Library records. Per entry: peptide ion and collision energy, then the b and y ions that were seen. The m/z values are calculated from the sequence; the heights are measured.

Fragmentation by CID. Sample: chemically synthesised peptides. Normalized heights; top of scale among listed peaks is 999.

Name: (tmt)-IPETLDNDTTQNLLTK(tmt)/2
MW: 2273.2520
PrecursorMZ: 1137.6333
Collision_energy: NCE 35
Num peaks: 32
343.254 290 b1+
376.276 180 y1+
477.323 370 y2+
569.350 170 b3+
590.407 340 y3+
670.397 130 b4+
703.492 190 y4+
783.481 120 b5+
817.534 280 y5+
853.462 10 y13++
898.508 779 b6+
917.983 10 y14++
945.593 130 y6+
966.510 569 y15++
1012.551 80 b7+
1046.641 230 y7+
1127.578 220 b8+
1147.688 470 y8+
1228.626 70 b9+
1262.715 140 y9+
1329.674 50 b10+
1376.758 759 y10+
1457.732 70 b11+
1491.785 290 y11+
1571.775 80 b12+
1604.869 110 y12+
1684.859 120 b13+
1705.917 140 y13+
1797.943 120 b14+
1834.960 10 y14+
1898.991 70 b15+
1932.012 999 y15+

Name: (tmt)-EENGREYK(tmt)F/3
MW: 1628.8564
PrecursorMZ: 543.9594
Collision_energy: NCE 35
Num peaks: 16
166.086 31 y1+
359.213 375 b1+
408.229 749 y4++
472.735 375 b6++
486.279 94 y5++
488.255 781 b2+
514.790 219 y6++
523.344 718 y2+
554.267 62 b7++
571.811 999 y7++
602.298 281 b3+
636.333 624 y8++
659.320 219 b4+
686.407 656 y3+
732.896 31 b8++
815.450 562 y4+

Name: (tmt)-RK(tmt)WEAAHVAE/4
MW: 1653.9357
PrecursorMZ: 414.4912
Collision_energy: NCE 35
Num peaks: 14
148.060 40 y1+
219.098 40 y2+
248.515 20 b2+++
353.555 30 b4+++
386.271 90 b1+
400.913 40 b6+++
446.600 999 b7+++
455.225 20 y4+
456.714 50 y8++
465.308 20 b3++
479.622 420 b8+++
503.301 350 b9+++
600.866 40 b6++
669.396 140 b7++

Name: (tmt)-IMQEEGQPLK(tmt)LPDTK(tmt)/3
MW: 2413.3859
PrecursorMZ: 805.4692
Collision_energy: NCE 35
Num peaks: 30
343.254 100 b1+
345.205 10 y4++
376.276 70 y1+
474.295 90 b2+
477.323 769 y2+
580.376 130 y6++
592.350 70 y3+
602.353 100 b3+
636.918 20 y7++
685.445 420 y8++
689.403 739 y4+
731.396 140 b4+
749.474 20 y9++
777.985 170 y10++
842.506 110 y11++
860.439 180 b5+
863.502 999 b11++
907.027 90 y12++
917.460 50 b6+
969.542 999 b13++
971.057 240 y13++
1020.066 30 b14++
1036.577 330 y14++
1045.519 390 b7+
1142.571 20 b8+
1159.745 50 y6+
1255.655 80 b9+
1272.829 70 y7+
1369.882 70 y8+
1725.997 20 b11+

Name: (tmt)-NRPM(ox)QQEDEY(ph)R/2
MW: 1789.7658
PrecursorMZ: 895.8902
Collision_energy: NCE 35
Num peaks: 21
344.213 50 b1+
418.149 240 y2+
500.314 110 b2+
547.191 649 y3+
565.285 30 b7++
597.710 10 y8++
622.798 130 b8++
662.218 300 y4+
687.319 30 b9++
724.287 10 y10++
744.402 70 b4+
791.261 60 y5+
808.834 110 b10++
872.461 110 b5+
1000.520 30 b6+
1129.562 310 b7+
1244.589 999 b8+
1291.466 130 y9+
1373.632 200 b9+
1447.567 30 y10+
1616.661 50 b10+

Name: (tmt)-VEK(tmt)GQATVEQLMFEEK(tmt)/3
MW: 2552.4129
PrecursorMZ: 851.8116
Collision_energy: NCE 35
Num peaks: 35
329.239 10 b1+
376.276 100 y1+
408.273 20 b3++
436.784 10 b4++
458.281 30 b2+
500.813 60 b5++
505.318 150 y2+
536.332 70 b6++
586.856 140 b7++
634.361 190 y3+
636.390 220 b8++
700.911 420 b9++
741.889 10 y10++
764.940 999 b10++
781.429 420 y4+
815.539 20 b3+
821.482 809 b11++
872.561 20 b4+
887.003 410 b12++
912.470 410 y5+
960.537 160 b13++
1000.619 20 b5+
1025.554 370 y6+
1048.577 40 y14++
1071.656 30 b6+
1089.579 140 b15++
1113.098 50 y15++
1153.612 70 y7+
1172.704 20 b7+
1271.772 30 b8+
1282.655 70 y8+
1381.724 30 y9+
1400.815 20 b9+
1482.771 20 y10+
1528.874 10 b10+